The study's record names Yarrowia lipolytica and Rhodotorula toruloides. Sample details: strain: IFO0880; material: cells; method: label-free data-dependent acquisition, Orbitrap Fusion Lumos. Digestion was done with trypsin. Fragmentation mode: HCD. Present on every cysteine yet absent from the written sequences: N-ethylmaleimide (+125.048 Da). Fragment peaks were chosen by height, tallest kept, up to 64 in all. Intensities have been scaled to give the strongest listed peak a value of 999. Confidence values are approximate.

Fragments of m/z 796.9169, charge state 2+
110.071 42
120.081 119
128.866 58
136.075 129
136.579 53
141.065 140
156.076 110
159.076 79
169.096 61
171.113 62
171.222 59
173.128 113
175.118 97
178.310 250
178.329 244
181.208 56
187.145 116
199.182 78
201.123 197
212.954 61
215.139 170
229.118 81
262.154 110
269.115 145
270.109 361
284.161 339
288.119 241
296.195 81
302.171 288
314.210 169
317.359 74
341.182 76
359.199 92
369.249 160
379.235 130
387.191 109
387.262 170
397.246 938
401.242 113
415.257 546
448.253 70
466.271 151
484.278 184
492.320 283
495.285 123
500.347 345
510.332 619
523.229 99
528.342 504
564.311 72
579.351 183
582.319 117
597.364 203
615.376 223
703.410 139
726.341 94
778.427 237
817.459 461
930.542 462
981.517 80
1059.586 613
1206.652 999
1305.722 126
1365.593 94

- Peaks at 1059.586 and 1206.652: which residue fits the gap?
  The separation is 147.066, consistent with phenylalanine (F) at residue mass 147.068.

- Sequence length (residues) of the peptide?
  Length: 14 residues.

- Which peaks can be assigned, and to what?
  175.118 = y1, 262.154 = y2, 703.410 = y6, 817.459 = y7, 930.542 = y8, 1059.586 = y9, 1206.652 = y10, 1305.722 = y11, 159.076 = b2, 288.119 = b3, 387.191 = b4, 141.065 = b2-H2O, 270.109 = b3-H2O, 314.210 = int(LLS), 120.081 = immonium F

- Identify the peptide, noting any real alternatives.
  GTEVFELNTNLLSR
Confidence in the match: 99%

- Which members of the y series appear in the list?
  y1, y2, y6, y7, y8, y9, y10 and y11.